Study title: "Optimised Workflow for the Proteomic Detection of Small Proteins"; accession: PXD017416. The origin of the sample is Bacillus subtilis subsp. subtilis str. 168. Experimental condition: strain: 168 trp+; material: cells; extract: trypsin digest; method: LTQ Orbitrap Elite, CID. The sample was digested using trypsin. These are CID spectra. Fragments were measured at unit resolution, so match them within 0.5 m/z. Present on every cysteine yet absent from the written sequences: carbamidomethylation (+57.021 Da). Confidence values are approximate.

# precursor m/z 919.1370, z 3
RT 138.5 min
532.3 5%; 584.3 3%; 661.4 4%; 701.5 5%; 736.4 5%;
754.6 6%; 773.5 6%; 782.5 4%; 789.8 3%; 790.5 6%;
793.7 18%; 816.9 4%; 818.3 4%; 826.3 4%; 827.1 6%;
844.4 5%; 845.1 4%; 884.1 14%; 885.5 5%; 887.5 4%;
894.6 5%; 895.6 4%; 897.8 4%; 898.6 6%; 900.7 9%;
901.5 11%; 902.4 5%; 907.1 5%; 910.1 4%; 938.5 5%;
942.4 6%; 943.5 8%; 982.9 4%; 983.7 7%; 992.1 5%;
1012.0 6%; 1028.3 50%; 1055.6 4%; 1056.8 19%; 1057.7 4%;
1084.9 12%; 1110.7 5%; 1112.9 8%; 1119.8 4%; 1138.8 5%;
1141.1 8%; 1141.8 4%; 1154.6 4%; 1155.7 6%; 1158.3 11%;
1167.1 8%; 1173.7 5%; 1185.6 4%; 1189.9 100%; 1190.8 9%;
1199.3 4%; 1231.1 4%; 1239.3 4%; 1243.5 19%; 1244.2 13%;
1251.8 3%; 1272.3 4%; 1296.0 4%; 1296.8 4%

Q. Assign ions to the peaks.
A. y5 at 532.3, y7 +LQ at 773.5, y8 +A at 844.4, y19++ at 1028.3, y20++ +L at 1084.9, y22++ +PL at 1189.9, y22+++ at 793.7, y23++ +V at 1239.3, b6 at 701.5, b18++ at 992.1, b20++ +LQ at 1112.9

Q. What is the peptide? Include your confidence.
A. YDVPLLPVDSEHSAIFQALQGEQAK
Certainty: high, 99%
Competing matches: none found